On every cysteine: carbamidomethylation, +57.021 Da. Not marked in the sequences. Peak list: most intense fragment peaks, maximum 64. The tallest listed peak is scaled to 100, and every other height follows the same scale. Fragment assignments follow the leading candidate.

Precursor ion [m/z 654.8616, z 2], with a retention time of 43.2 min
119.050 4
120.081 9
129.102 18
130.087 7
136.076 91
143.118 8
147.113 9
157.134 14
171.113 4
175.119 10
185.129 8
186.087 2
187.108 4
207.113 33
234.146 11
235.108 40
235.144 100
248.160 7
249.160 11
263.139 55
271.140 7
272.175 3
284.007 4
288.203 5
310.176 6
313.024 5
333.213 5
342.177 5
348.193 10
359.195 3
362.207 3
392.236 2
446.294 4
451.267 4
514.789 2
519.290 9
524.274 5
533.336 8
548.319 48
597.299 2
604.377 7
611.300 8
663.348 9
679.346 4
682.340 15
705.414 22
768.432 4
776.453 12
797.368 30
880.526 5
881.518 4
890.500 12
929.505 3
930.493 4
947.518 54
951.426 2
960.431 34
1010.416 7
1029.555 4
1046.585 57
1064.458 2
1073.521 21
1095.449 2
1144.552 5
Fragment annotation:
y1+ +K 147.113
y2+ +S 234.146
y3+ +V 333.213
y4+ +L 446.294
y5+ +S 533.336
y6+ +A 604.377
y7+ +T 705.414
y8+ +A 776.453
y9+ +N 890.500
y10+ +G 947.518
y11+ +V 1046.585
b2+ +YV 263.139
b3+ +V 362.207
y1-H2O+ 129.102
y1-NH3+ 130.087
y10-H2O+ 929.505
y10-NH3+ 930.493
y11-NH3+ 1029.555
y11-H2O++ 514.789
a2+ 235.144
internal NA 186.087
internal VS 187.108
internal VGN 271.140
internal VGNA 342.177
Imm-Y 136.076
Best candidate: YVVGNATASLVSK [high]
Formula: C58H97N15O19
Share of listed intensity explained: 55%
Source protein: Uroporphyrinogen-III synthase (Mgu, P10746)
Residues: 97-109
Protein's organism: Homo sapiens
Observed mass: 1307.709 Da

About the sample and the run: Organism of origin: Homo sapiens. Note that fragmentation was by HCD.